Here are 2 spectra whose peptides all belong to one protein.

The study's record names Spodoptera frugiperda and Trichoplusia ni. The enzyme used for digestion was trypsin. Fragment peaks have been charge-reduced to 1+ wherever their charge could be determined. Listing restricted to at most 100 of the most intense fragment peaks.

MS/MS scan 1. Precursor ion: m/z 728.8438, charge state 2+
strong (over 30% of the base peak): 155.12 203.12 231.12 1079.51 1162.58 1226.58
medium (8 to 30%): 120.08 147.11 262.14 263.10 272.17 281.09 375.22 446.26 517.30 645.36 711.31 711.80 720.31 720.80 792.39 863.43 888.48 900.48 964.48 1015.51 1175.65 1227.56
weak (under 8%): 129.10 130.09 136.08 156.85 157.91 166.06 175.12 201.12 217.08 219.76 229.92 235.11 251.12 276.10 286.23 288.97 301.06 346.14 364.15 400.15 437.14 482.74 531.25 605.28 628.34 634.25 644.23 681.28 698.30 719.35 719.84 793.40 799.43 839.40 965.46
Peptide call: VMFDTAM(ox)QAALDK (confident)
Peaks accounted for: {"a2": 203.12, "y11-CH4SO": 1162.58, "y10": 1079.51, "b2": 231.12, "y11": 1226.58, "y8": 863.43, "y10-CH4SO": 1015.51, "F immonium": 120.08, "y9": 964.48, "y2": 262.14, "y7": 792.39, "y4": 446.26, "y6": 645.36, "y1": 147.11, "y5": 517.30, "internal-FD": 263.10, "y9-CH4SO": 900.48, "y3": 375.22, "y8-CH4SO": 799.43, "prec-H2O(2+)": 719.84, "internal-FDT-H2O": 346.14, "internal-M(ox)Q": 276.10, "y11-NH3(2+)": 605.28, "internal-FD-CO": 235.11, "internal-FDT": 364.15, "y9(2+)": 482.74, "y6-NH3": 628.34, "y10-H2O(2+)": 531.25, "y1-H2O": 129.10, "internal-DT": 217.08, "y1-NH3": 130.09}

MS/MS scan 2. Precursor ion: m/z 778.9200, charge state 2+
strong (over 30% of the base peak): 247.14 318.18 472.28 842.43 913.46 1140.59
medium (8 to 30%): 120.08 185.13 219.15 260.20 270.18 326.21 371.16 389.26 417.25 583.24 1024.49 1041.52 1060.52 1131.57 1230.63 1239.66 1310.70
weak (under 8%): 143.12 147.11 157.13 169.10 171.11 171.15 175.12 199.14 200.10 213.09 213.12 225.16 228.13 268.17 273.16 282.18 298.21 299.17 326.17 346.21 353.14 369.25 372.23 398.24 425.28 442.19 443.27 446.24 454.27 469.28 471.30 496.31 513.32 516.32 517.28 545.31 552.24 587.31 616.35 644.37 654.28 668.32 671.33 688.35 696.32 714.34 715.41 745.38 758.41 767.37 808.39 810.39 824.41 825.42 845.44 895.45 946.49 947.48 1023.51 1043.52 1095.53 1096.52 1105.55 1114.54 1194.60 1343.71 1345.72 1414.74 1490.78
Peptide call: FVAVVQAPGTDPDLK (confident)
Peaks accounted for: {"y8": 842.43, "b3": 318.18, "y4": 472.28, "y9": 913.46, "b2": 247.14, "y11": 1140.59, "y10-NH3": 1024.49, "b4": 417.25, "a2": 219.15, "internal-PGTD": 371.16, "y10": 1041.52, "a4": 389.26, "internal-PGTDPD": 583.24, "y13": 1310.70, "y2": 260.20, "F immonium": 120.08, "internal-VAV": 270.18, "y12": 1239.66, "internal-VQ": 228.13, "internal-VA": 171.11, "y7": 745.38, "y10-H2O": 1023.51, "internal-VA-CO": 143.12, "y9-H2O": 895.45, "internal-AVVQ": 398.24, "y4-H2O": 454.27, "b5": 516.32, "internal-VQA": 299.17, "internal-PDL": 326.17, "internal-DP": 213.09, "internal-AP": 169.10, "y5": 587.31, "b7": 715.41, "internal-VAVV": 369.25, "internal-QA": 200.10, "y6": 688.35, "internal-VV-CO": 171.15, "y1": 147.11, "internal-VV": 199.14}

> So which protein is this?
alpha-1,2-Mannosidase (LOC113500731, A0A7E5W9V0, Trichoplusia ni).

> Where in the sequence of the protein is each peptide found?
FVAVVQAPGTDPDLK (181-195), VMFDTAMQAALDK (438-450).

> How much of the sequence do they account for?
Coverage by residue: 28 of 668 (4%).